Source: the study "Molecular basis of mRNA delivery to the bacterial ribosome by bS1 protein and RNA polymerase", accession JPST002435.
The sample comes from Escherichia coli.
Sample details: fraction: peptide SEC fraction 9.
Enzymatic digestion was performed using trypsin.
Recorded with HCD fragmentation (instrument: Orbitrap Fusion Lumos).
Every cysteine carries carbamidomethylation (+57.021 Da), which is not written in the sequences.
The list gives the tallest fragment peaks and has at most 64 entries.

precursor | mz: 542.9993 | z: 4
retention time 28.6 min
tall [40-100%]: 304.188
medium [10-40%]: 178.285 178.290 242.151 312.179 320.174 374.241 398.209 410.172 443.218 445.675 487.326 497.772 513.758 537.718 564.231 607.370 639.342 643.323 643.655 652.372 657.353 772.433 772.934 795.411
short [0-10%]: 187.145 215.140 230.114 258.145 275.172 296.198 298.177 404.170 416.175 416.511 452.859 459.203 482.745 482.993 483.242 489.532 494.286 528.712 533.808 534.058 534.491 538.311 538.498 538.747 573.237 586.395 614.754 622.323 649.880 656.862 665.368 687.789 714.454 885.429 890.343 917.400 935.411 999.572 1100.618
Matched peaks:
275.172 → y2 +QK
795.411 → y6
398.209 → y6^2
890.343 → b8
445.675 → b8^2
537.718 → b10^2 +PS
573.237 → b11^2 +A
416.175 → b12^3 +T
687.789 → b13^2 +Q
258.145 → y2-17
528.712 → b10-18^2
564.231 → b11-18^2
614.754 → b12-18^2
538.498 → precursor-18^4
538.747 → precursor-17^4
416.511 → b12^3 iso1
Candidates, best first:
1. HGHNEADEPSATQPLM[Oxidation]YQK (confidence 90%)
Mods: oxidation on M16
Calculated mass: 2167.9593 Da
Cleavages seen: 6 of 18
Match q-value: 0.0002
From protein: 2-oxoglutarate dehydrogenase E1 component (sucA, P0AFG5)
Location: 458-476
Observed mass: 2167.968 Da